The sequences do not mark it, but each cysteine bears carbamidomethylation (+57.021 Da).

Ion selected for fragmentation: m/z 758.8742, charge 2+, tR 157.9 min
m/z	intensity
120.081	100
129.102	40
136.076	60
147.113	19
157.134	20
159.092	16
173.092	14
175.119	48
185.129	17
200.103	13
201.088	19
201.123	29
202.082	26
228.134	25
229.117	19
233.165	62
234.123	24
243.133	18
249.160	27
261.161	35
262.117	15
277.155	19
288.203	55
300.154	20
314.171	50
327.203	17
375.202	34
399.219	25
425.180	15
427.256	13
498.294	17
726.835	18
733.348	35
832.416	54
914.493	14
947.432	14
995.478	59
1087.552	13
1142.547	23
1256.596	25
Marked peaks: immonium F (120.08), immonium Y (136.08), y1 (175.12), internal DI-CO (201.12), internal NS (202.08), internal LN (228.13), internal DI (229.12), a2 (233.17), internal NF-CO (234.12), b2 (261.16), internal NF (262.12), y2 (288.20), b3 (375.20), internal NFY (425.18), y6 (733.35), y7 (832.42), y8 (995.48), y9 (1142.55), y10 (1256.60)
Match: FLNFYVNSEDIR
Posterior probability: 0.99
Modified residues: none | Molecular formula: C70H101N17O21 | Precursor mass error: -1.3 ppm | Bond coverage: 7 of 11 | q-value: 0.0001 | Order not fixed by the main ion series: F1-L2, N7-D10

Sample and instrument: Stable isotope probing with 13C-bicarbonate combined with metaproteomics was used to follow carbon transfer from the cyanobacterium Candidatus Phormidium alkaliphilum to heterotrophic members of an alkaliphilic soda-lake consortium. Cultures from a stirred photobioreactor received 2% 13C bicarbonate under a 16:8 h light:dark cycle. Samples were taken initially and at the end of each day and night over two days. Experimental condition: organism: cyanobacterial consortium (Candidatus Phormidium alkaliphilum with heterotrophic bacteria); material: cell pellet; treatment: 13C-bicarbonate (2% 13C); setting: stirred photobioreactor, 16:8 h light:dark. The digestion used trypsin. Note that the data were acquired on Q Exactive with HCD fragmentation.